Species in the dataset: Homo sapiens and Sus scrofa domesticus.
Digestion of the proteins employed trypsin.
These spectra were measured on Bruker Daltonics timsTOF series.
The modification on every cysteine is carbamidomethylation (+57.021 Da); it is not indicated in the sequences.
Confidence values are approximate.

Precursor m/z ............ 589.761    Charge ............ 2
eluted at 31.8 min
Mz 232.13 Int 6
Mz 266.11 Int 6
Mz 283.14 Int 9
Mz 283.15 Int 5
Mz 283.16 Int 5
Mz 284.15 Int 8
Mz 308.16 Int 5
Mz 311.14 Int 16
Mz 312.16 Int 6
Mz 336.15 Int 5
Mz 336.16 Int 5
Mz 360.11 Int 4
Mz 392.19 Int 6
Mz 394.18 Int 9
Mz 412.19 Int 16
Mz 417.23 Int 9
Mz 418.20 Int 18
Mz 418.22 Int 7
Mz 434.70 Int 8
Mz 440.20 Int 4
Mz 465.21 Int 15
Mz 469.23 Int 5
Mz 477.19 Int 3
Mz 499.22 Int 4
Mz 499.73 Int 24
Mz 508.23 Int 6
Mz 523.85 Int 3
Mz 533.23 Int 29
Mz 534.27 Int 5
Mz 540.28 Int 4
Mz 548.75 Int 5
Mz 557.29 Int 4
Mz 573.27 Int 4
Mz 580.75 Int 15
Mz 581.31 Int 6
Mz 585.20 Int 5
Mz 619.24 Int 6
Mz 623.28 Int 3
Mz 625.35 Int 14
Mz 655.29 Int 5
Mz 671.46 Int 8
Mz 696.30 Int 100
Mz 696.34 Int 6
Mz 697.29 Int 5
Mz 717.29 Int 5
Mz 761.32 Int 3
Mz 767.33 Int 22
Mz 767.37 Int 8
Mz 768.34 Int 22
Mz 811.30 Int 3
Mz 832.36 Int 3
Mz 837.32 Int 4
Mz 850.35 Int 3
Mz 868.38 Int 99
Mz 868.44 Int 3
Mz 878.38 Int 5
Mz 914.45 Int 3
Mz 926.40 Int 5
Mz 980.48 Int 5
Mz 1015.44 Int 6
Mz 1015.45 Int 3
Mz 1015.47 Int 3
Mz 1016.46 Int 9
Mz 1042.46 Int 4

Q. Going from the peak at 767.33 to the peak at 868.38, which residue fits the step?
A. It works out to 101.05, which fits threonine (T) (residue mass 101.05).

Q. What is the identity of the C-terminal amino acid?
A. Arginine (R).

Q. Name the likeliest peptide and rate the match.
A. YFTAYDAN[Deamidated]GR - probable

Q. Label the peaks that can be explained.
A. 696.30 = y6 | 868.38 = y8 | 533.23 = y5 | 767.33 = y7 | 768.34 = y7 M+1 | 418.20 = y4 | 311.14 = b2 | 412.19 = b3 | 465.21 = b4-H2O | 580.75 = precursor-H2O²⁺ | 394.18 = b3-H2O | 434.70 = y8²⁺ | 508.23 = y9²⁺ | 336.16 = internal TAY | 283.15 = a2 | 499.22 = y9-H2O²⁺ | 761.32 = b6 | 1015.45 = y9 | 832.36 = b7